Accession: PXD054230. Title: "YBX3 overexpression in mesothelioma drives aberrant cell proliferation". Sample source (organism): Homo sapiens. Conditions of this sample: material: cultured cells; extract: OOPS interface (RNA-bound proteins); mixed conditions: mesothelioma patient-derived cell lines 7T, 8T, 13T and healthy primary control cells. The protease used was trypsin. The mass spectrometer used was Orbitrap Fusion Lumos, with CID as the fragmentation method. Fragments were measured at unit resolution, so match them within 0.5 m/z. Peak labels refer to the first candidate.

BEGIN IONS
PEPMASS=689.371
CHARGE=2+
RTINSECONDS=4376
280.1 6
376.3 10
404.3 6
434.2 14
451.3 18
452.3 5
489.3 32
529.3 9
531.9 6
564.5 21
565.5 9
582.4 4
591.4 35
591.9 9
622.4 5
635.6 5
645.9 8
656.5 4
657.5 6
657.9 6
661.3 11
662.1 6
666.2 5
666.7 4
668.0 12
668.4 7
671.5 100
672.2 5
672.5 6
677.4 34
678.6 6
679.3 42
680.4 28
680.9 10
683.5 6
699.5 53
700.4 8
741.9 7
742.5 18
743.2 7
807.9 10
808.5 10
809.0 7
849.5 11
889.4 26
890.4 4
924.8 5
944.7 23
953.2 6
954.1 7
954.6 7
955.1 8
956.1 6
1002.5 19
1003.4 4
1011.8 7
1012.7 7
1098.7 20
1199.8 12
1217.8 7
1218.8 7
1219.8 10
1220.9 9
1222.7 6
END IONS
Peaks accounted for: 671.5 -> a4; 699.5 -> b4; 679.3 -> y6; 489.3 -> b2; 889.4 -> y8; 1098.7 -> b8; 1002.5 -> y9; 1199.8 -> b9; 661.3 -> y6-H2O; 376.3 -> b1; 700.4 -> b4 iso1; 280.1 -> y2; 582.4 -> y5; 1003.4 -> y9 iso1; 890.4 -> y8 iso1
What it could be:
  (tmtpro)-ALPLPQSSTC(cam) (confidence 99%)
Elemental formula: C53[13C]7H101N13[15N]2O19S
Explained intensity: 42%
Source protein: Insulin-like growth factor 1 receptor (IGF1R, P08069)
Protein positions: 1358-1367
Order not fixed by the main ion series: P3-L4, Q6-S8